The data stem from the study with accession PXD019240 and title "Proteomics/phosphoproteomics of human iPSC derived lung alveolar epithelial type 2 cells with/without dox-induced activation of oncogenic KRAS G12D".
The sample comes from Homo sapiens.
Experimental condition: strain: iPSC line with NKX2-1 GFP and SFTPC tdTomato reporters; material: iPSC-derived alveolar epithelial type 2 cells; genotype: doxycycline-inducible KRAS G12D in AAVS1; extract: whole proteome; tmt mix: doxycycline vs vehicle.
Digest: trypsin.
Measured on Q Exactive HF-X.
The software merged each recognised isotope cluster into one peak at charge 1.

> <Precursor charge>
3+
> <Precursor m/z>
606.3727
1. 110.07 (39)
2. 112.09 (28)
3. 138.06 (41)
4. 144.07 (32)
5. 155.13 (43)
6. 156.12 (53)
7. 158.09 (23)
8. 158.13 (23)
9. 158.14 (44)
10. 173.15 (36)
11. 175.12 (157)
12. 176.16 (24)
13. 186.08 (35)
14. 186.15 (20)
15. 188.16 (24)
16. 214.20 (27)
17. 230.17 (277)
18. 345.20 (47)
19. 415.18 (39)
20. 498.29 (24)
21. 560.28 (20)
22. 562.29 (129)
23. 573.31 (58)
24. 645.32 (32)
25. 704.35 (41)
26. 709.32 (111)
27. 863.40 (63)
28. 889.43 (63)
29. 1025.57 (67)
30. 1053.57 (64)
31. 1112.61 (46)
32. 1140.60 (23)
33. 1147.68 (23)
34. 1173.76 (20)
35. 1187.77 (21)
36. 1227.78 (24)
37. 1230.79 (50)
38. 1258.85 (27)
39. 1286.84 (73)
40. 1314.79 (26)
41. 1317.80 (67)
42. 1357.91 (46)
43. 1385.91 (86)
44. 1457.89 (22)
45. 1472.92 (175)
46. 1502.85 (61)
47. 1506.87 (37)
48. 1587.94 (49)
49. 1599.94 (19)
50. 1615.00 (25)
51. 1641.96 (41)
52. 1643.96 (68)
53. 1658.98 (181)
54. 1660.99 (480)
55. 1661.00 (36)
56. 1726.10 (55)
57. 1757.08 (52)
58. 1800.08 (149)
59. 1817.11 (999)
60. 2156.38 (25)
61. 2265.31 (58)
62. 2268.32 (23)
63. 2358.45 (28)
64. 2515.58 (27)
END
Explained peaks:
  175.12 y1 +R
  1472.92 y9
  345.20 b1 +(tmt)-D
  1187.77 b5
  1286.84 b6 +V
  1385.91 b7 +V
  158.09 y1-NH3
  415.18 y3-NH3
  1258.85 a6
  1357.91 a7
  1817.11 precursor
  112.09 Imm-R-NH3
  230.17 tag ion
Shortlist:
1. (tmt)-DAGK(tmt)K(tmt)VVPC(cam)R | 0.90
PTMs: a TMT 6/10/11-plex tag on the N-terminus, a TMT 6/10/11-plex tag on K4, a TMT 6/10/11-plex tag on K5 and carbamidomethylation on C9; Molecular formula: C71[13C]12H144N19[15N]3O20S; Precursor mass error: +0.1 ppm; Matched intensity: 41%; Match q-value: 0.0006; Organism: Homo sapiens; Precursor neutral mass: 1816.096 Da